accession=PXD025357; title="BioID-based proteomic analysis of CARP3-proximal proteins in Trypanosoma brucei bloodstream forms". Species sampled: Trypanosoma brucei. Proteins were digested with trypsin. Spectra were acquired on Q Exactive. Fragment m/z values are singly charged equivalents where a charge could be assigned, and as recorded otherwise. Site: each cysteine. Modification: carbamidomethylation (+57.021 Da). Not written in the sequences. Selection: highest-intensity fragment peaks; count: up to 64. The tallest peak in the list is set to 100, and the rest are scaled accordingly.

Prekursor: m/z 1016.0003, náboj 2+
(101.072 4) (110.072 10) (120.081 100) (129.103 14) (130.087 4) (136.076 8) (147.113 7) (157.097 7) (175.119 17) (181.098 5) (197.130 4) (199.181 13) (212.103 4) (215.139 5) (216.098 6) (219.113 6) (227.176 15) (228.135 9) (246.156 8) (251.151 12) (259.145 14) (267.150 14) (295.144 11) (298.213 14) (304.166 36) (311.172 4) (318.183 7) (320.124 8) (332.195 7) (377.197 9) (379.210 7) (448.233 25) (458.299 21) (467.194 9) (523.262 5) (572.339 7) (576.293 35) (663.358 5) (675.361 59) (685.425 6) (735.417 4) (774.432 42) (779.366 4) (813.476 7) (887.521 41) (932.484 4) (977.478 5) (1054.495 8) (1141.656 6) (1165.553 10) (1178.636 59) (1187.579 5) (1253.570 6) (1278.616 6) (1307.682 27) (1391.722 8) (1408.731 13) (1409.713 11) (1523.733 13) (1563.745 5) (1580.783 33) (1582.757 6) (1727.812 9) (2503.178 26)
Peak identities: 175.12 -> y1 +R, 246.16 -> y2 +A, 377.20 -> y3 +M, 448.23 -> y4 +A, 576.29 -> y5 +Q, 675.36 -> y6 +V, 774.43 -> y7 +V, 887.52 -> y8 +L, 1178.64 -> y10 +YQ, 1307.68 -> y11 +E, 1408.73 -> y12 +T, 1580.78 -> y14 +GD, 157.10 -> b2 +GV, 304.17 -> b3 +F, 1563.75 -> y14-NH3, 129.10 -> a2, 228.14 -> int VQ, 267.15 -> int FF-CO, 295.14 -> int FF, 320.12 -> int FGD, 467.19 -> int FFGD, 101.07 -> Imm-Q, 120.08 -> Imm-F, 136.08 -> Imm-Y
Match: GVFFGDTEYQLVVQAMAR
How sure: firm
Calculated mass: 2029.9931 Da
Error: -3.5 ppm
Share of listed intensity explained: 64%
Cleavages seen: 14 of 17
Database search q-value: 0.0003
Residues whose order the peaks leave open: G1-V2, G5-D6, Y9-Q10